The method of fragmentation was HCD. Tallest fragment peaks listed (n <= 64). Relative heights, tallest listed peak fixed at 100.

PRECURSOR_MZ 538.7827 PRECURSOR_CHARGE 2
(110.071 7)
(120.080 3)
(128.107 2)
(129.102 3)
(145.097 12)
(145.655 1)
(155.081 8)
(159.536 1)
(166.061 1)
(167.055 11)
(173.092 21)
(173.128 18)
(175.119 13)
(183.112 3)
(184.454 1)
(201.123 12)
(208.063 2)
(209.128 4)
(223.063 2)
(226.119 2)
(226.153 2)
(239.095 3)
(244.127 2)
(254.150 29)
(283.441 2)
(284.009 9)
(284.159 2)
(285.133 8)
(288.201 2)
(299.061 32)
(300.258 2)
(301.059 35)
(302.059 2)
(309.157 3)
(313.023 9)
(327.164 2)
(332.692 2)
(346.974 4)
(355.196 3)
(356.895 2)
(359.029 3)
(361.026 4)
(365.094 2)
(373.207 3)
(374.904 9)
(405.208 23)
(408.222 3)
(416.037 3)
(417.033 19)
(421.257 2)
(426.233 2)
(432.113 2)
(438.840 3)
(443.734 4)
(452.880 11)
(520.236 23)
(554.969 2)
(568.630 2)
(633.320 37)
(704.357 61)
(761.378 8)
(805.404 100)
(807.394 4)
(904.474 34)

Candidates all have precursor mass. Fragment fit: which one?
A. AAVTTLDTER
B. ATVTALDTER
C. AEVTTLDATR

The peptide is ATVTALDTER (B).

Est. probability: 0.99
Peak assignments: 145.097: a2, 155.081: b2-H2O, 173.092: b2, 173.128: int. TV-CO, 175.119: y1, 183.112: int. TV-H2O, 201.123: int. TV, 254.150: b3-H2O, 355.196: b4-H2O, 373.207: b4, 405.208: y3, 426.233: b5-H2O, 443.734: y8-H2O^2, 520.236: y4, 633.320: y5, 704.357: y6, 805.404: y7, 904.474: y8